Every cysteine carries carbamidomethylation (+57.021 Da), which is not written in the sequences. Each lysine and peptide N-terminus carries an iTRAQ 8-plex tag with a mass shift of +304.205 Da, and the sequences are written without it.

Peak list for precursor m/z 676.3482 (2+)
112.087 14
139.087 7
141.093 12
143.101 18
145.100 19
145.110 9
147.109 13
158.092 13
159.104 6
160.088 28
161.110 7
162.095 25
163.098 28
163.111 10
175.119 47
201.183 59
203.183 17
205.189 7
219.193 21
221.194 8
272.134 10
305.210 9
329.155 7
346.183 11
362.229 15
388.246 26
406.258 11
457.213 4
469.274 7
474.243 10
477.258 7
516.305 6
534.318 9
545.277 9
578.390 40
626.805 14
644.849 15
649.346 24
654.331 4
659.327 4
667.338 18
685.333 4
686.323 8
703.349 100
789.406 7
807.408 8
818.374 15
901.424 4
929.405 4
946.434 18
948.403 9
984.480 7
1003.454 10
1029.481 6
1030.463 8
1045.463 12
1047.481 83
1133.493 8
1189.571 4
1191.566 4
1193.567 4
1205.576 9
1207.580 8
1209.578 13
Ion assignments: 175.12: y1 | 346.18: y3 | 474.24: y4 | 545.28: y5 | 703.35: y7 | 818.37: y8 | 946.43: y9 | 406.26: b1 | 534.32: b2 | 649.35: b3 | 807.41: b5 | 158.09: y1-NH3 | 272.13: y2-NH3 | 329.16: y3-NH3 | 457.21: y4-NH3 | 685.33: y7-H2O | 686.32: y7-NH3 | 929.41: y9-NH3 | 516.31: b2-H2O | 789.41: b5-H2O | 667.34: prec-H2O++ | 112.09: R-NH3 immonium | 305.21: intact tag
Likeliest peptide: TQDGTAQGNR, confident, 99%
PTMs: only the fixed ones
Molecular formula: C46[13C]7H90N19[15N]O21
Share of listed intensity explained: 37%
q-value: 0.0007
From protein: Integrin beta-4 (ITGB4, P16144)
Protein positions: 1028-1037
Neutral mass: 1350.682 Da
Residues whose order the peaks leave open: G4-T5, G8-N9

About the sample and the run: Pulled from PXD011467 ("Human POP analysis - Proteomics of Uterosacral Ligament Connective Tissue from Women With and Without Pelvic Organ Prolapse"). The sample material stems from Homo sapiens. Sample conditions: material: uterosacral ligament connective tissue. The sample was digested using trypsin. Spectrometer: Q Exactive.